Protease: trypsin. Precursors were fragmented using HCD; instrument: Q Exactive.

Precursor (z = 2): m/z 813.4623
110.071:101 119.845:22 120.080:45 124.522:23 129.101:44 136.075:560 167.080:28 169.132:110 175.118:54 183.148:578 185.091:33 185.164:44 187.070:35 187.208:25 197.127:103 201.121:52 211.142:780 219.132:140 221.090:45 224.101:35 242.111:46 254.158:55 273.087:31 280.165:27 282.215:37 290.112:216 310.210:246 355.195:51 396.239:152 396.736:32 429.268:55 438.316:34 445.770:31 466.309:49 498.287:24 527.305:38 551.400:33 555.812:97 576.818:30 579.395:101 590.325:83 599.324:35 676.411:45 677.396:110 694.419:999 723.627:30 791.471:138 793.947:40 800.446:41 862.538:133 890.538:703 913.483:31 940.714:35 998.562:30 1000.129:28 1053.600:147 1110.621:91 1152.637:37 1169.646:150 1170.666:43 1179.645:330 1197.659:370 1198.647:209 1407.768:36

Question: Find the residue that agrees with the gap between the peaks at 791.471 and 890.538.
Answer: A gap of 99.067 fits valine (V), residue mass 99.068.

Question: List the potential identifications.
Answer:
- RPVIIDPVYGSPLVT	99%

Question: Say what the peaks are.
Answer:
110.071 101 unknown
119.845 22 unknown
120.080 45 unknown
124.522 23 unknown
129.101 44 unknown
136.075 560 Y immonium
167.080 28 internal SP-H2O
169.132 110 internal PV-CO
175.118 54 unknown
183.148 578 internal PL-CO
185.091 33 internal SP
185.164 44 unknown
187.070 35 unknown
187.208 25 unknown
197.127 103 internal PV
201.121 52 y_2-H2O
211.142 780 internal PL
219.132 140 y_2
221.090 45 internal YG
224.101 35 internal GSP-H2O
242.111 46 internal GSP
254.158 55 b_2
273.087 31 unknown
280.165 27 unknown
282.215 37 unknown
290.112 216 unknown
310.210 246 internal PVI
355.195 51 internal GSPL
396.239 152 b_7²⁺
396.736 32 unknown
429.268 55 y_4
438.316 34 a_4
445.770 31 b_8²⁺
466.309 49 b_4
498.287 24 y_5-H2O
527.305 38 b_9²⁺
551.400 33 a_5
555.812 97 b_10²⁺
576.818 30 unknown
579.395 101 b_5
590.325 83 b_11-H2O²⁺
599.324 35 b_11²⁺
676.411 45 b_6-H2O
677.396 110 b_6-NH3
694.419 999 b_6
723.627 30 unknown
791.471 138 b_7
793.947 40 unknown
800.446 41 unknown
862.538 133 a_8
890.538 703 b_8
913.483 31 unknown
940.714 35 unknown
998.562 30 unknown
1000.129 28 unknown
1053.600 147 b_9
1110.621 91 b_10
1152.637 37 unknown
1169.646 150 unknown
1170.666 43 unknown
1179.645 330 b_11-H2O
1197.659 370 b_11
1198.647 209 unknown
1407.768 36 unknown

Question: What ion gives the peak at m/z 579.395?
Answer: The peak at m/z 579.395 belongs to b_5, i.e. the first 5 residues (RPVII), charge 1+.

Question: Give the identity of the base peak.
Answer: m/z 694.419: b_6, the first 6 residues (RPVIID), charge 1+.